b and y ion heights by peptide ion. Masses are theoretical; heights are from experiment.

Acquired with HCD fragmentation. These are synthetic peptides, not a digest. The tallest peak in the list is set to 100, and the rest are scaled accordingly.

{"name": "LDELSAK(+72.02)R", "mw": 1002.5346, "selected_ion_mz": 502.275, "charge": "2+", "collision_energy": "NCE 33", "mz": [533.304, 775.431, 890.458, 229.118, 646.388, 358.161, 175.119, 446.272, 375.235, 267.156], "int": [100, 56, 54, 49, 48, 27, 26, 20, 7, 3], "ann": ["y4", "y6", "y7", "b2", "y5", "b3", "y1", "y3", "y2", "y4^2"]}

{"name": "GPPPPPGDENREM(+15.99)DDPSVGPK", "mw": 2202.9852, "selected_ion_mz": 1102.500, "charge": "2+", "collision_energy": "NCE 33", "mz": [584.340, 155.081, 252.134, 301.187, 349.187, 1025.463, 1620.659, 976.936, 244.166, 699.367, 1952.865, 400.255, 928.410, 1855.813, 1489.659, 487.287, 446.240], "int": [100, 75, 34, 33, 20, 20, 14, 12, 10, 9, 9, 8, 6, 6, 4, 4, 4], "ann": ["y6", "b2", "b3", "y3", "b4", "y19^2", "b15", "y18^2", "y2", "y7", "y18", "y4", "y17^2", "y17", "y13", "y5", "b5"]}

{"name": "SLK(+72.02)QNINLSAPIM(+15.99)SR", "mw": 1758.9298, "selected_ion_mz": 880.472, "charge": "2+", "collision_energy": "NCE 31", "mz": [680.356, 619.323, 401.239, 1004.519, 175.119, 777.392, 690.360, 1117.603, 1359.705, 643.341, 890.476, 1231.646, 756.425, 262.151, 409.186, 201.123, 616.327, 559.305, 870.468, 389.200, 1141.621, 522.270, 780.414, 529.298, 983.552, 793.416, 502.763, 492.280], "int": [100, 67, 43, 38, 33, 29, 20, 19, 18, 16, 15, 13, 13, 13, 12, 12, 8, 8, 4, 4, 3, 3, 2, 2, 2, 1, 1, 1], "ann": ["y12^2", "y5", "b3", "y9", "y1", "y7", "y6", "y10", "y12", "b5", "y8", "y11", "b6", "y2", "y3", "b2", "y11^2", "y10^2", "b7", "y7^2", "b10", "y4", "y13^2", "b4", "b8", "b14^2", "y9^2", "b8^2"]}

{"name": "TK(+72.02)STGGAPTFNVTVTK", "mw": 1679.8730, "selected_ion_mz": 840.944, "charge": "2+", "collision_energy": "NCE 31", "mz": [302.171, 1006.557, 1379.717, 1191.637, 389.203, 147.113, 1134.615, 661.388, 1077.594, 448.277, 248.160, 1292.684, 547.345, 347.229, 437.219, 675.331, 909.504, 596.322, 667.833, 808.456, 503.782, 1233.611], "int": [100, 62, 54, 49, 46, 45, 31, 28, 24, 21, 20, 18, 17, 10, 8, 8, 8, 7, 6, 2, 2, 1], "ann": ["b2", "y9", "y14", "y12", "b3", "y1", "y11", "y6", "y10", "y4", "y2", "y13", "y5", "y3", "b9^2", "b7", "y8", "y12^2", "b13^2", "y7", "y9^2", "b12"]}

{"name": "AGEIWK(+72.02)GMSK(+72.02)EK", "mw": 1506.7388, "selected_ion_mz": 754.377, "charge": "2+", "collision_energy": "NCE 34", "mz": [751.365, 951.482, 258.108, 1137.561, 563.304, 129.066, 371.193, 694.344, 476.271, 147.113, 276.155, 1250.645, 569.284, 557.272, 757.388, 814.409], "int": [100, 67, 64, 57, 26, 20, 16, 11, 11, 10, 10, 10, 8, 7, 7, 3], "ann": ["y6", "y7", "b3", "y8", "y4", "b2", "b4", "y5", "y3", "y1", "y2", "y9", "y8^2", "b5", "b6", "b7"]}

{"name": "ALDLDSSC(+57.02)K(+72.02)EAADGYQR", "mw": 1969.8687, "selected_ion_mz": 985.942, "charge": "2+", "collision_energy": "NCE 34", "mz": [523.262, 300.155, 780.363, 175.119, 909.406, 185.128, 1109.522, 709.326, 638.289, 303.178], "int": [100, 77, 49, 43, 36, 27, 27, 25, 24, 12], "ann": ["y4", "b3", "y7", "y1", "y8", "b2", "y9", "y6", "y5", "y2"]}

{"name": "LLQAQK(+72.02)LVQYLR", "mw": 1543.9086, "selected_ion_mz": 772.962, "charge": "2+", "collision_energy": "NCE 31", "mz": [1190.689, 791.477, 678.393, 579.325, 1119.652, 991.594, 355.234, 175.119, 227.175, 451.266, 1318.748, 288.203, 426.271, 754.446, 554.330, 560.330, 595.848, 659.878, 867.530, 496.300, 966.598, 716.420, 629.364, 1431.832, 1257.720, 1094.657], "int": [100, 87, 83, 81, 63, 62, 55, 52, 51, 43, 32, 23, 18, 13, 9, 6, 5, 3, 3, 2, 2, 2, 2, 2, 1, 1], "ann": ["y9", "y6", "y5", "y4", "y8", "y7", "b3", "y1", "b2", "y3", "y10", "y2", "b4", "b6", "b5", "y8^2", "y9^2", "y10^2", "b7", "y7^2", "b8", "y11^2", "b10^2", "y11", "b10", "b9"]}

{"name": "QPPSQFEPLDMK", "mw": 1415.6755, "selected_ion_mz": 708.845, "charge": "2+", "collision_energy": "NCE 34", "mz": [603.317, 278.153, 1191.571, 879.428, 147.113, 393.180, 1094.519, 732.360, 596.289, 1007.487, 644.816, 226.119, 410.203, 538.262, 506.264], "int": [100, 57, 52, 35, 31, 24, 16, 16, 8, 7, 6, 5, 5, 3, 2], "ann": ["y5", "y2", "y10", "y7", "y1", "y3", "y9", "y6", "y10^2", "y8", "y11^2", "b2", "b4", "b5", "y4"]}

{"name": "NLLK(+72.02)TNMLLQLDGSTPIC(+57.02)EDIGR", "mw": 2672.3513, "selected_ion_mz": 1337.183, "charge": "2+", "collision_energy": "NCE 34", "mz": [345.224, 341.218, 228.134, 232.140, 887.466, 541.334, 175.119, 460.251, 1204.563, 589.294, 642.382, 1000.550], "int": [100, 64, 54, 41, 36, 29, 26, 26, 22, 17, 14, 13], "ann": ["y3", "b3", "b2", "y2", "b7", "b4", "y1", "y4", "y11", "y5", "b5", "b8"]}

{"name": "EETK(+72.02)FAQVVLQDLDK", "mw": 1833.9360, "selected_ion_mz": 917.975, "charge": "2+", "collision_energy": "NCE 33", "mz": [1128.626, 731.393, 1275.694, 830.462, 929.530, 490.251, 618.309, 1057.589, 259.092, 375.224, 262.140, 147.113, 1475.810, 560.256, 360.140, 778.362, 707.325, 906.420, 1005.489], "int": [100, 96, 85, 74, 60, 56, 51, 38, 35, 29, 26, 18, 12, 12, 8, 7, 6, 5, 5], "ann": ["y10", "y6", "y11", "y7", "y8", "y4", "y5", "y9", "b2", "y3", "y2", "y1", "y12", "b4", "b3", "b6", "b5", "b7", "b8"]}

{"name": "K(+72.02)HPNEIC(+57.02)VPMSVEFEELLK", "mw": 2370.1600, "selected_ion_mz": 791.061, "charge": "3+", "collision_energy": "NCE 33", "mz": [791.405, 1321.671, 1093.578, 678.321, 338.182, 907.477, 1224.618, 661.339, 778.435, 1006.546, 502.324, 147.113, 631.366, 260.197, 373.281, 549.278, 339.664, 396.206, 1420.739, 435.235, 710.873, 275.143, 790.889], "int": [100, 56, 41, 32, 24, 21, 17, 15, 14, 12, 7, 7, 6, 6, 5, 4, 4, 3, 2, 1, 1, 1, 1], "ann": ["b6", "y11", "y9", "b5", "b2", "y7", "y10", "y11^2", "y6", "y8", "y4", "y1", "y5", "y2", "y3", "b4", "b5^2", "b6^2", "y12", "b3", "y12^2", "b4^2", "y13^2"]}

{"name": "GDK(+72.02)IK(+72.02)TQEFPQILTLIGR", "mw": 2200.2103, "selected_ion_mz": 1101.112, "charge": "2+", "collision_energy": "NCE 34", "mz": [373.172, 1010.636, 232.140, 175.119, 1515.853, 1157.704, 345.224, 1286.747, 1414.805, 672.440, 559.356, 486.256, 785.524, 173.056, 1715.969, 458.309], "int": [100, 51, 27, 24, 23, 20, 19, 17, 16, 16, 14, 14, 10, 9, 8, 7], "ann": ["b3", "y9", "y2", "y1", "y13", "y10", "y3", "y11", "y12", "y6", "y5", "b4", "y7", "b2", "y14", "y4"]}